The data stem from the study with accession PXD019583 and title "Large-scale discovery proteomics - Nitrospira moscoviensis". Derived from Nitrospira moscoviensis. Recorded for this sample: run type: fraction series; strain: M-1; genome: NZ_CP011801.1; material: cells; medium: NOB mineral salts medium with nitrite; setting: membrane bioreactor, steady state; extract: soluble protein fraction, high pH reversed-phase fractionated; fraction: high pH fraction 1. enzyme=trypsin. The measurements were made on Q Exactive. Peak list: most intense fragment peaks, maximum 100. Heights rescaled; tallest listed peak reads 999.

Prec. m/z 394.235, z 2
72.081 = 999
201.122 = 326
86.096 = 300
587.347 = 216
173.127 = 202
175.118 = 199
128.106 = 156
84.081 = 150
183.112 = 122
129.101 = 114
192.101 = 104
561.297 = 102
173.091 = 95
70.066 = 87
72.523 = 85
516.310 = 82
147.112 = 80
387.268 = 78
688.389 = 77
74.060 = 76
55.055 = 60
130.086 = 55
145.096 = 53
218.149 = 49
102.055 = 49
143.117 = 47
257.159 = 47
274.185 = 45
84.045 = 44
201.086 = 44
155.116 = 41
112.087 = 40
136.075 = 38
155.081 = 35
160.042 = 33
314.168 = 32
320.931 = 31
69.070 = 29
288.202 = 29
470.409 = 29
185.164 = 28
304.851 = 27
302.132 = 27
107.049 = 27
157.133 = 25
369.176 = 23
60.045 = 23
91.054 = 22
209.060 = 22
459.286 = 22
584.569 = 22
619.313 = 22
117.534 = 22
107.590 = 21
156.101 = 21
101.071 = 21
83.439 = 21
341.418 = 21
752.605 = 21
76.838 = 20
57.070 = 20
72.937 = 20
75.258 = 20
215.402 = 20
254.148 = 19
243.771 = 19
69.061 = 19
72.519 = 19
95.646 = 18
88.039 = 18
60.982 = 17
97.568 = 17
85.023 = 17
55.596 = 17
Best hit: VTAEIVR
Posterior probability: 99%
Other candidates: -
Theoretical neutral mass: 786.4600 Da; Explained intensity: 62%; Source protein: Large ribosomal subunit protein bL21 (rplU, A0A0K2G982); Residues: 59-65
Peak assignments: 175.118 y1 +R | 274.185 y2 +V | 387.268 y3 +I | 516.310 y4 +E | 587.347 y5 +A | 688.389 y6 +T | 201.122 b2 +VT | 257.159 y2-NH3 | 183.112 b2-H2O | 254.148 b3-H2O | 173.127 a2 | 145.096 internal-TA-CO | 155.081 internal-TA-H2O | 173.091 internal-TA | 201.086 internal-AE | 302.132 internal-TAE | 314.168 internal-AEI | 72.081 Imm-V | 74.060 Imm-T | 84.045 Imm-E-H2O | 86.096 Imm-L/I | 102.055 Imm-E | 112.087 Imm-R-NH3